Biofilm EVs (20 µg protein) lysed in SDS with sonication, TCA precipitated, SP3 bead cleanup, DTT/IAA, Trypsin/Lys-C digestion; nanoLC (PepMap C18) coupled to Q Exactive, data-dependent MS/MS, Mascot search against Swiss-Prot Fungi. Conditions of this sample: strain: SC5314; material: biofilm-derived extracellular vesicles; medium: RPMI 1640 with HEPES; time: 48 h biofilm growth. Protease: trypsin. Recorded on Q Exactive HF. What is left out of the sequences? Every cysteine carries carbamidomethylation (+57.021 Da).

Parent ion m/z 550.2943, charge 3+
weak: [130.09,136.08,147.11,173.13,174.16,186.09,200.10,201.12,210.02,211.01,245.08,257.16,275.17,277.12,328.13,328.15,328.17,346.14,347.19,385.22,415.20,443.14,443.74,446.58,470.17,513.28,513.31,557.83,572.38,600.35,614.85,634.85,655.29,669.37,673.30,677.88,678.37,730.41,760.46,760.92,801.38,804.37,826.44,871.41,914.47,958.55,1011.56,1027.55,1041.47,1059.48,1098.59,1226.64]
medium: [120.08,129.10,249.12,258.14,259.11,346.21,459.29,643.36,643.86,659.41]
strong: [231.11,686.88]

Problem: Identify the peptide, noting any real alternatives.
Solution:
1) EFSGNRPTTSILAQK [99%]

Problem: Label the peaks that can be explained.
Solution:
120.08,F immonium
129.10,y1-H2O
130.09,y1-NH3
147.11,y1
173.13,internal-SI-CO
200.10,internal-AQ
201.12,internal-SI
249.12,a2
257.16,y2-H2O
258.14,y2-NH3
259.11,b2-H2O
275.17,y2
277.12,b2
328.17,internal-GNR
346.14,b3-H2O
346.21,y3
415.20,internal-SGNR
459.29,y4
557.83,y10^2+
572.38,y5
614.85,y11^2+
634.85,y12-NH3^2+
643.36,y12^2+
643.86,y12^2+ isotope
659.41,y6
673.30,b6-H2O
677.88,y13-H2O^2+
678.37,y13-NH3^2+
686.88,y13^2+
760.46,y7
871.41,b8-H2O
958.55,y9
1059.48,b10-H2O

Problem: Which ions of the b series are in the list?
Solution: b2.